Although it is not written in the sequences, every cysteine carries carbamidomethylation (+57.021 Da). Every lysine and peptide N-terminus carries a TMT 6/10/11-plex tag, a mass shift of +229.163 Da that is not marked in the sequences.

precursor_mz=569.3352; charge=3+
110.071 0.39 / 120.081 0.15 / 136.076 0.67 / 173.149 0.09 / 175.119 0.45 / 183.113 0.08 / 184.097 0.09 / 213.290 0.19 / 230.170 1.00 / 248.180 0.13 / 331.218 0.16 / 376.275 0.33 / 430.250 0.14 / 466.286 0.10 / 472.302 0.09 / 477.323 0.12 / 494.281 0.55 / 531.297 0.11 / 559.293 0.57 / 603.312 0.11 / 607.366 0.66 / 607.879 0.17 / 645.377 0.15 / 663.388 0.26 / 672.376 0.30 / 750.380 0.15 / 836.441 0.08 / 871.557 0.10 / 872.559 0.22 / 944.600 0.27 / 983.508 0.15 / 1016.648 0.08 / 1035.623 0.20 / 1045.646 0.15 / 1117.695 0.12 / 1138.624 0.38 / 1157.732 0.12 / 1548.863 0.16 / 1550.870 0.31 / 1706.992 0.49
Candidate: AEEIYPIKER
Certainty: high, 99%
Mods: only the fixed ones | Intensity explained: 35% | Bonds covered: 6 of 9 | Protein match: Caspase-4 (CASP4, P49662) | Residues: 122-131 | Observed mass: 1704.984 Da | Order not shown by the fragments: A1-E2, P6-I7, K8-E9
Peak labels: 175.119 is y1, 331.218 is y3(2+), 871.557 is y5, 430.250 is b2, 559.293 is b3, 672.376 is b4, 531.297 is a3, 136.076 is Y immonium, 230.170 is intact tag

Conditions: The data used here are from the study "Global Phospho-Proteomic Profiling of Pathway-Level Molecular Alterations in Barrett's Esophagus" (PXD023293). The biological source of the sample is Homo sapiens. Experimental condition: material: esophageal biopsy; multiplexed: Barrett's esophagus, paired adjacent normal and non-Barrett's control biopsies. Enzyme: trypsin. The data come from Q Exactive HF-X. Fragments with a clear isotope pattern were recalculated as singly charged ions.